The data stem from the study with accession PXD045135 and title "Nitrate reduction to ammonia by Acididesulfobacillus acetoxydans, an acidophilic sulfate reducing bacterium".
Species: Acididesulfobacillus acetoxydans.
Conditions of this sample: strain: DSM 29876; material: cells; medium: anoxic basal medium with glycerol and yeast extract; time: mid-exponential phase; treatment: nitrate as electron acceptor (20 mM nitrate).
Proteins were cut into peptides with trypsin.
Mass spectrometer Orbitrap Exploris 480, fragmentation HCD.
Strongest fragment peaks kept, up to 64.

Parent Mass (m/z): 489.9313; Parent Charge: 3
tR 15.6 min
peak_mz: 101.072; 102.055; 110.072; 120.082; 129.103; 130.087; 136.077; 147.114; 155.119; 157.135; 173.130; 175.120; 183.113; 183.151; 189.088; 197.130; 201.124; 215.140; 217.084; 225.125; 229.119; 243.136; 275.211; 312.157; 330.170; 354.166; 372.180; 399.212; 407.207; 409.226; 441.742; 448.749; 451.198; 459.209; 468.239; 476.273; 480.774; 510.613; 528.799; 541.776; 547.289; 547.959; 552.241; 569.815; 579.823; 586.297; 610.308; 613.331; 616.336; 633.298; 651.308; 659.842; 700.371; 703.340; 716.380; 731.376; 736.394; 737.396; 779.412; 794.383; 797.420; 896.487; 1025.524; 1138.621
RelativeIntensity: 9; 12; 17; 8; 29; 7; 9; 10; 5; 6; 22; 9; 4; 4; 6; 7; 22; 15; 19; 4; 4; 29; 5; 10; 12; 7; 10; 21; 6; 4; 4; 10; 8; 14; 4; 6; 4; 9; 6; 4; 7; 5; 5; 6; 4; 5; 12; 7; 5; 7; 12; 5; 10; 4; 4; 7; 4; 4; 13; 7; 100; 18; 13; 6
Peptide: LSELEVPSHETVK (very high)
Formula: C64H106N16O23
Precursor error: +7.1 ppm
Intensity explained: 72%
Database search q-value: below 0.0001
Order taken from the database: L1-S2, E10-V12
Peak labels: y1 at 147.11, y4 at 476.27, y5 at 613.33, y6 at 700.37, y7 at 797.42, y7++ at 399.21, y8 at 896.49, y8++ at 448.75, y9 at 1025.52, y10 at 1138.62, y10++ at 569.82, b2 at 201.12, b3 at 330.17, y1-H2O at 129.10, y1-NH3 at 130.09, y7-H2O at 779.41, b2-H2O at 183.11, b3-H2O at 312.16, a2 at 173.13, int SE-CO at 189.09, int VP at 197.13, int EL-CO at 215.14, int SE at 217.08, int EL-H2O at 225.13, int EV at 229.12, int EL at 243.14, int ELE-H2O at 354.17, int ELE at 372.18, int PSHE at 451.20, int SELE at 459.21, int PSHET at 552.24, imm E at 102.06, imm H at 110.07